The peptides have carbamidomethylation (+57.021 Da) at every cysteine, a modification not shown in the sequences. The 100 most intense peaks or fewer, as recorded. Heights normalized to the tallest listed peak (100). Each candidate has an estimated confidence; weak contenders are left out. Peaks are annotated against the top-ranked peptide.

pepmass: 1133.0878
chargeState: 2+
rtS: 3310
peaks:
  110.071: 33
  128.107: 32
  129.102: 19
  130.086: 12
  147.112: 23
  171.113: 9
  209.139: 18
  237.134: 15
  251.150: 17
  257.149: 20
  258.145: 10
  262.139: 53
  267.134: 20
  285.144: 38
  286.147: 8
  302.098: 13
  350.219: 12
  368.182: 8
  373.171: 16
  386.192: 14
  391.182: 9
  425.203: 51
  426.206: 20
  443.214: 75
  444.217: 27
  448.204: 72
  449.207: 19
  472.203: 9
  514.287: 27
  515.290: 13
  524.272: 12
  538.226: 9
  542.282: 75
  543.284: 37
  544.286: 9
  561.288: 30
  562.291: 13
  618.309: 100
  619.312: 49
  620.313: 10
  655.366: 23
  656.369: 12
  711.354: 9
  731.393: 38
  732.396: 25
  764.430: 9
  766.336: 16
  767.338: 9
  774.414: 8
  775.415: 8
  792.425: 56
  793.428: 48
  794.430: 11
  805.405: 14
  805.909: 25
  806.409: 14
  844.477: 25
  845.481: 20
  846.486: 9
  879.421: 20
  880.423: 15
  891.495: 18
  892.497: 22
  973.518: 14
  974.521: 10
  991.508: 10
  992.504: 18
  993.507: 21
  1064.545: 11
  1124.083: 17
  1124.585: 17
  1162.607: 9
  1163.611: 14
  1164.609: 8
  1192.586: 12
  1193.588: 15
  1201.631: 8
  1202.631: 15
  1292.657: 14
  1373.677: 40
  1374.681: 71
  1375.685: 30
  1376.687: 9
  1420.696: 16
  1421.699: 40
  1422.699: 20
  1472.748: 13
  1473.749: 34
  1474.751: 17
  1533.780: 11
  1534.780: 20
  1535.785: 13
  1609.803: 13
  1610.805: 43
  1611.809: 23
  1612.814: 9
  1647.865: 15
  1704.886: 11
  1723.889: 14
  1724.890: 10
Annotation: no assignments
Shortlist: unidentified
Observed mass: 2264.161 Da

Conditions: In terms of species, the sample is from Prevotella intermedia ATCC 25611 = DSM 20706. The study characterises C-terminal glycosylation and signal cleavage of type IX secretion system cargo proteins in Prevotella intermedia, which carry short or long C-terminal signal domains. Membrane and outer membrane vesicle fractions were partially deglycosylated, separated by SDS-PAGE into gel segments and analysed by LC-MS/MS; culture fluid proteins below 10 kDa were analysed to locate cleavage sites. Sample details: strain: ATCC 25611; medium: brain-heart infusion and tryptic soy broth with hemin, vitamin K and cysteine; time: 24 h growth. Digest: trypsin. Measured on Orbitrap Fusion Lumos.